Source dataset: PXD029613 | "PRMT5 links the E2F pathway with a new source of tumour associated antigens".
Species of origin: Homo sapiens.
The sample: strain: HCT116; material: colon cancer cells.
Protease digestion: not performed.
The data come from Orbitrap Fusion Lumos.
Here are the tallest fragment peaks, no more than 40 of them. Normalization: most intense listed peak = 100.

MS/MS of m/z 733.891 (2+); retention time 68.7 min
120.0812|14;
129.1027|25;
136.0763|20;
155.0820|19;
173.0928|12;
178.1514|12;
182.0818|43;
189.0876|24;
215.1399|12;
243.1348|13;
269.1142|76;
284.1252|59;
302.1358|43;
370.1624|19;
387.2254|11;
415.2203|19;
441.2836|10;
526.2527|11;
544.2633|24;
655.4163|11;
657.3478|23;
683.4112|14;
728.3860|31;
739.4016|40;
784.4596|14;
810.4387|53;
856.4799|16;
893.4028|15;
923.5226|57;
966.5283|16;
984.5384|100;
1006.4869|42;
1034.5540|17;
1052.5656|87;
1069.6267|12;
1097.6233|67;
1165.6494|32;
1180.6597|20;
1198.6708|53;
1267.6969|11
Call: ATEIELAKQITSY
Est. probability: 99%
Formula: C65H107N15O23
Monoisotopic mass: 1465.7664 Da
Share of listed intensity explained: 88%
Bonds covered: 11 of 12
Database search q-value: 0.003
Protein: T-complex protein 1 subunit theta (CCT8, P50990)
Taxon: Homo sapiens
Observed mass: 1465.767 Da
Explained peaks: 182.0818 y1, 269.1142 y2, 370.1624 y3, 739.4016 y6, 810.4387 y7, 923.5226 y8, 1052.5656 y9, 1165.6494 y10, 173.0928 b2, 302.1358 b3, 415.2203 b4, 544.2633 b5, 657.3478 b6, 728.3860 b7, 856.4799 b8, 984.5384 b9, 1097.6233 b10, 1198.6708 b11, 1034.5540 y9-H2O, 155.0820 b2-H2O, 284.1252 b3-H2O, 526.2527 b5-H2O, 966.5283 b9-H2O, 1180.6597 b11-H2O, 1267.6969 b12-H2O, 387.2254 a4, 1069.6267 a10, 189.0876 int(TS), 215.1399 int(IT), 243.1348 int(EI), 441.2836 int(LAKQ), 136.0763 immonium Y